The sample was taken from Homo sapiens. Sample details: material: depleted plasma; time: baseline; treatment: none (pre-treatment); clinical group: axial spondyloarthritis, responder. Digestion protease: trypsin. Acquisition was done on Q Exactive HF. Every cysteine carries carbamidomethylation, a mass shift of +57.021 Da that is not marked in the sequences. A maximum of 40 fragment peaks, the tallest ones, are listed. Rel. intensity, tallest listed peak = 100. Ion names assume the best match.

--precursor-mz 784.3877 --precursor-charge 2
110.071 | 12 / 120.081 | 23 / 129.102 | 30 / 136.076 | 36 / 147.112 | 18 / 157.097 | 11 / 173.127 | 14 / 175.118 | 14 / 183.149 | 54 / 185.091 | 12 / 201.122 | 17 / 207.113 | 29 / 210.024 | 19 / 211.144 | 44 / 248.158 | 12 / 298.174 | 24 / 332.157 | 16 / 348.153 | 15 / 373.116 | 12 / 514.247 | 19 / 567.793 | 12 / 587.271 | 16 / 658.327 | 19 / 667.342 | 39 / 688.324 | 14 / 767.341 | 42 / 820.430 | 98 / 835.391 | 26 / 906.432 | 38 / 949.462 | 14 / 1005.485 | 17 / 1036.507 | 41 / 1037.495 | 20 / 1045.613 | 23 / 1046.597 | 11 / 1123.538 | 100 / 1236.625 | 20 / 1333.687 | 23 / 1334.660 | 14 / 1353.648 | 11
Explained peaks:
m/z 1123.538: y10
m/z 820.430: y7
m/z 183.149: PL-CO internal
m/z 211.144: PL internal
m/z 1036.507: y9
m/z 667.342: y12^2+
m/z 136.076: imm(Y)
m/z 207.113: a2
m/z 298.174: PLS internal
m/z 120.081: imm(F)
m/z 1333.687: y12
m/z 1236.625: y11
m/z 514.247: PLSSE internal
m/z 658.327: y12-H2O^2+
m/z 201.122: LS internal
m/z 332.157: b3
m/z 173.127: LS-CO internal
m/z 175.118: y1
m/z 949.462: y8
Best match: SFPLSSEPIQGSYR
Probability correct: 99%
Error: -4.4 ppm
Matched intensity: 63%
Organism: Homo sapiens
Cleavage: one end was not made by the enzyme
Residues the ladder does not order: S1-F2, P8-Y13